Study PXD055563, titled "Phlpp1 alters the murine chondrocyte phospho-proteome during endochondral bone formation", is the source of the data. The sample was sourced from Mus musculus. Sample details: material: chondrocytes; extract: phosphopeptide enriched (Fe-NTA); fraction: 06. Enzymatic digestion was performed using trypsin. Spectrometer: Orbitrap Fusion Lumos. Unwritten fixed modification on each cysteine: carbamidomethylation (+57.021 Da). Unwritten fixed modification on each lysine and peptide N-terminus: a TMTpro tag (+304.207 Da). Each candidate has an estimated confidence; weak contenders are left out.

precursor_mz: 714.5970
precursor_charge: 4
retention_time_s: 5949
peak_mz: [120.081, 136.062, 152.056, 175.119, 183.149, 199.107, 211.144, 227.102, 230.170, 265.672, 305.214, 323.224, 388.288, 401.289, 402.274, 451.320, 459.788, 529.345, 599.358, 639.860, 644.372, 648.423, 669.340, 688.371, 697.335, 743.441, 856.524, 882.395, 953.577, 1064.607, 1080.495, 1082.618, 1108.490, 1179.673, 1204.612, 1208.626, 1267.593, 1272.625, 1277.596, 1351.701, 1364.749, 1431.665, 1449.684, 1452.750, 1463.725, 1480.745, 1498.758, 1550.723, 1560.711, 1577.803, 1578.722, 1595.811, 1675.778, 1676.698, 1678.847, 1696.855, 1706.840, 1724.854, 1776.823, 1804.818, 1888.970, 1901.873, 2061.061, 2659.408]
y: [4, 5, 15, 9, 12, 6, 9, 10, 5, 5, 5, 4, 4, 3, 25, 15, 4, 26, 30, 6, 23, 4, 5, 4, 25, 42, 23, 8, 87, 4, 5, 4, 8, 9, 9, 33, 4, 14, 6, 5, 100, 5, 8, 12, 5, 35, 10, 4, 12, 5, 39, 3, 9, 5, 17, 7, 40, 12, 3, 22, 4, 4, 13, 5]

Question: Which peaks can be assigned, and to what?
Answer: 175.119 y_1+ | 401.289 y_3+ | 529.345 y_4+ | 644.372 y_5+ | 743.441 y_6+ | 856.524 y_7+ | 953.577 y_8+ | 1082.618 y_9+ | 1179.673 y_10+ | 2061.061 y_18+ | 1676.698 b_11+ | 1064.607 y_9-H2O+ | 1577.803 y_14-H2O+ | 265.672 b_2-H3PO4++ | 697.335 b_3-H3PO4+ | 1277.596 b_8-H3PO4+ | 1449.684 b_10-H3PO4+ | 1578.722 b_11-H3PO4+ | 1675.778 b_12-H3PO4+ | 1804.818 b_13-H3PO4+ | 1901.873 b_14-H3PO4+ | 183.149 internal-PL-CO | 199.107 internal-EP-CO | 211.144 internal-PL | 227.102 internal-EP | 305.214 whole tag

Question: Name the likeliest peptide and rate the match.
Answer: S(+79.97)RS(+79.97)PPDRDATEPEPLVDQLIR
Confidence in the match: 0.99

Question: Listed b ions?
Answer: b11.